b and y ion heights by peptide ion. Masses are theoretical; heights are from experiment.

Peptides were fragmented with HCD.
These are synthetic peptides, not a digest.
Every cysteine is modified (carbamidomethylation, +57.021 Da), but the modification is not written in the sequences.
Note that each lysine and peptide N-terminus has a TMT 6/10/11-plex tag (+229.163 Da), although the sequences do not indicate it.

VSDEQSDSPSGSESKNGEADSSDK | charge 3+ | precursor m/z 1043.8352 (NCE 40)
<pre>
1534.671=6.0% "b13"
1318.596=5.0% "b11"
1233.069=6.0% "b20²⁺"
1175.556=7.0% "b19²⁺"
1151.538=19.0% "y9"
1077.490=21.0% "b8"
1075.516=8.0% "b17²⁺"
1070.524=21.0% "y17²⁺"
1037.495=23.0% "y8"
1027.008=20.0% "y16²⁺"
990.458=94.0% "b7"
978.482=5.0% "y15²⁺"
934.966=9.0% "y14²⁺"
875.431=12.0% "b6"
851.431=27.0% "y6"
798.417=17.0% "y11²⁺"
788.399=26.0% "b5"
780.394=22.0% "y5"
665.367=66.0% "y4"
660.340=34.0% "b4"
578.335=11.0% "y3"
531.298=90.0% "b3"
491.303=13.0% "y2"
416.271=13.0% "b2"
376.276=100.0% "y1"
329.239=46.0% "b1"
</pre>

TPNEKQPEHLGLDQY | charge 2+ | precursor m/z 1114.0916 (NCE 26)
<pre>
1519.827=2.0% "b9"
1382.768=8.0% "b8"
1156.673=29.0% "b6"
1071.510=24.0% "y9"
1028.614=10.0% "b5"
1023.555=31.0% "b14²⁺"
959.525=100.0% "b13²⁺"
948.986=28.0% "y14²⁺"
902.012=27.0% "b12²⁺"
816.959=69.0% "b10²⁺"
760.417=49.0% "b9²⁺"
708.356=14.0% "y6"
691.888=8.0% "b8²⁺"
671.356=13.0% "b4"
542.314=4.0% "b3"
425.167=2.0% "y3"
331.218=44.0% "b1"
310.140=3.0% "y2"
</pre>

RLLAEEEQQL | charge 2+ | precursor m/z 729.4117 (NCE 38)
<pre>
1198.663=21.0% "b8"
1070.604=37.0% "b7"
941.562=20.0% "b6"
812.519=17.0% "b5"
683.477=7.0% "b4"
663.864=42.0% "b9²⁺"
612.439=9.0% "b3"
599.835=100.0% "b8²⁺"
535.806=82.0% "b7²⁺"
499.355=5.0% "b2"
471.285=46.0% "b6²⁺"
406.763=29.0% "b5²⁺"
388.219=2.0% "y3"
386.271=14.0% "b1"
260.160=10.0% "y2"
132.102=10.0% "y1"
</pre>